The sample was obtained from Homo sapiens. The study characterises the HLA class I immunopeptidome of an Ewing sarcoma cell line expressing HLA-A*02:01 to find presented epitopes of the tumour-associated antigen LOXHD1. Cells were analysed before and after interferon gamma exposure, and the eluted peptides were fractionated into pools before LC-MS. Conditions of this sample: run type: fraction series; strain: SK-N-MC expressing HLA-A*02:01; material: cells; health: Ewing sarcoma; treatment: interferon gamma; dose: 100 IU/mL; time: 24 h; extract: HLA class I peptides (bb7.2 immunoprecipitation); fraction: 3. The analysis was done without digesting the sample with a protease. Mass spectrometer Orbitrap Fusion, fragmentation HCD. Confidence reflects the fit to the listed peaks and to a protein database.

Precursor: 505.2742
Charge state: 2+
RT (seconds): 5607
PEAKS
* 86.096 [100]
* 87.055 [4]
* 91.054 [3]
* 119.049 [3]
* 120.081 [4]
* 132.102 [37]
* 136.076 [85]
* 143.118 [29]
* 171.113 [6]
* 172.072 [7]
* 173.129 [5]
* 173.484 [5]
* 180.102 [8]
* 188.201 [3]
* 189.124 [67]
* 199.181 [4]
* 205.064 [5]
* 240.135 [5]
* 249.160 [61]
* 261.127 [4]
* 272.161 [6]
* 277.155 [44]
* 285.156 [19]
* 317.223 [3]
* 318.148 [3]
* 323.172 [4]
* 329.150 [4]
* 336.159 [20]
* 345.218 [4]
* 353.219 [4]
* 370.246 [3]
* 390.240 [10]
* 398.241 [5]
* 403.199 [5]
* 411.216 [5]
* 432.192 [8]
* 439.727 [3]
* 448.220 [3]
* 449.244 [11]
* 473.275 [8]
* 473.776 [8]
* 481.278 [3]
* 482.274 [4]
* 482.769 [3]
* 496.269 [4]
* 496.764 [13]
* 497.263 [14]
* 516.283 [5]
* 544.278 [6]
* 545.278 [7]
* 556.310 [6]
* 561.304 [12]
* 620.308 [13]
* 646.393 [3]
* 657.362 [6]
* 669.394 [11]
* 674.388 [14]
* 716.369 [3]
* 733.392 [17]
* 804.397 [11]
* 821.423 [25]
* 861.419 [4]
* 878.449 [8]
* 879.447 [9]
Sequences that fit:
1. YLIGNLM(+15.99)GL, probability 99%
Modifications: oxidation on M7
Formula: C46H76N10O13S
Error: +2.4 ppm
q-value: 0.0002
Taxon: Homo sapiens
Labelled peaks: Imm-L/I 86.096; Imm-N 87.055; y1 132.102; Imm-Y 136.076; y2-H2O 171.113; GN internal 172.072; y2 189.124; M(+15.99)G internal 205.064; a2 249.160; LM(+15.99) internal 261.127; y3-CH4SO 272.161; b2 277.155; IGN internal 285.156; y3-H2O 318.148; y3 336.159; b3 390.240; LIGN internal 398.241; GNLM(+15.99) internal 432.192; y4 449.244; precursor-CH4SO^2+ 473.275; precursor-CH4SO^2+ isotope 473.776; precursor-H2O^2+ 496.269; precursor-NH3^2+ 496.764; precursor-NH3^2+ isotope 497.263; b5-NH3 544.278; y6-CH4SO 556.310; b5 561.304; y6 620.308; a6 646.393; b6-NH3 657.362; y7-CH4SO 669.394; b6 674.388; y7-NH3 716.369; y7 733.392; b7-NH3 804.397; b7 821.423; b8-NH3 861.419; b8 878.449; b8 isotope 879.447